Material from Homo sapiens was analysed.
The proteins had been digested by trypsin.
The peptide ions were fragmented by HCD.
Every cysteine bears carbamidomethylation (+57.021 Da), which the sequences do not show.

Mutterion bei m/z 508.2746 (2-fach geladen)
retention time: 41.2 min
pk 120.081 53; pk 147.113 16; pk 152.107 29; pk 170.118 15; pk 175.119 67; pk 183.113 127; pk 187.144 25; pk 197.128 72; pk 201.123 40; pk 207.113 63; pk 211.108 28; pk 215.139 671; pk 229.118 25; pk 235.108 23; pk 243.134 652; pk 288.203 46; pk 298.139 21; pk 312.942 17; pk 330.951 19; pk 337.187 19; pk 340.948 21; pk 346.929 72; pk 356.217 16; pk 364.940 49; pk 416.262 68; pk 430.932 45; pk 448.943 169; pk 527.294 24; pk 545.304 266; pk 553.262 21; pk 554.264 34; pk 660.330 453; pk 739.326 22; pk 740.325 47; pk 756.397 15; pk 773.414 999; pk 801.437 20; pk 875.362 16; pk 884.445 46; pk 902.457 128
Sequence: LQ(+0.98)IDEQLR
ID confidence: firm, 99%
Mods: deamidation on Q2
Molecular formula: C43H74N12O16
Theoretical neutral mass: 1014.5346 Da
Observed mass: 1014.535 Da
Residues the ladder does not order: none
Fragment assignments:
  175.119 y1+
  201.123 internal-ID-CO
  215.139 a2+
  229.118 internal-ID
  243.134 b2+
  288.203 y2+
  356.217 b3+
  416.262 y3+
  527.294 y4-H2O+
  545.304 y4+
  660.330 y5+
  773.414 y6+
  884.445 y7-H2O+
  902.457 y7+